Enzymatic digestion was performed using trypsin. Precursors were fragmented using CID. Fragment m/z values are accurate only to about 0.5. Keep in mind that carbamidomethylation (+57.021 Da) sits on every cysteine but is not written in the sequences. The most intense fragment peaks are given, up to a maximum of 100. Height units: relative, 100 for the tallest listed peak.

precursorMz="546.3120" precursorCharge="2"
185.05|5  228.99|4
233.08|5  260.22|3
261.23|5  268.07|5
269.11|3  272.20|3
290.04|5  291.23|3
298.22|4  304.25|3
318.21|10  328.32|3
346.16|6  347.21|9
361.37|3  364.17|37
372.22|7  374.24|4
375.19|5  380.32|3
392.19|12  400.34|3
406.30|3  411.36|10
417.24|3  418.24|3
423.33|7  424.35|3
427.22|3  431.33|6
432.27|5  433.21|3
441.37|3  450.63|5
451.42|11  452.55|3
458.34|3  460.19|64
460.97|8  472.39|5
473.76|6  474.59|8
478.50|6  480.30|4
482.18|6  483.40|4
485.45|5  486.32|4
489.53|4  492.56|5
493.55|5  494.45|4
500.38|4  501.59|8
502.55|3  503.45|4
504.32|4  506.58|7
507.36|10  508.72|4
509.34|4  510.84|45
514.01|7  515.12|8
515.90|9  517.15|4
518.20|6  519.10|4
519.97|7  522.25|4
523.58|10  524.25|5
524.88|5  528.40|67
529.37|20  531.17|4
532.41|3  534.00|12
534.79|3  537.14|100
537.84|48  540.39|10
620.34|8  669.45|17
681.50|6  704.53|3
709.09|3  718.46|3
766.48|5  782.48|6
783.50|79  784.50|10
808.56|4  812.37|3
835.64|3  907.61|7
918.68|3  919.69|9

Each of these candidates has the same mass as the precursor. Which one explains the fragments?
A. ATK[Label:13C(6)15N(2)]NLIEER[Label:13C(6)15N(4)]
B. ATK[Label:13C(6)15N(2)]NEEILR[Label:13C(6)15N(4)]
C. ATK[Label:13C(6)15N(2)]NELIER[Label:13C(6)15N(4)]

Option B. Number of matched b and y ions: 10 for A, 13 for B and 11 for C.

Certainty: high
Assignments: {"298.22": "y_2", "411.36": "y_3", "540.39": "y_4", "669.45": "y_5", "783.50": "y_6", "392.19": "y_6^2", "919.69": "y_7", "460.19": "y_7^2", "510.84": "y_8^2", "423.33": "b_4", "907.61": "b_8", "451.42": "y_7-H2O^2", "406.30": "b_4-NH3", "537.14": "parent-H2O^2", "784.50": "y_6+i"}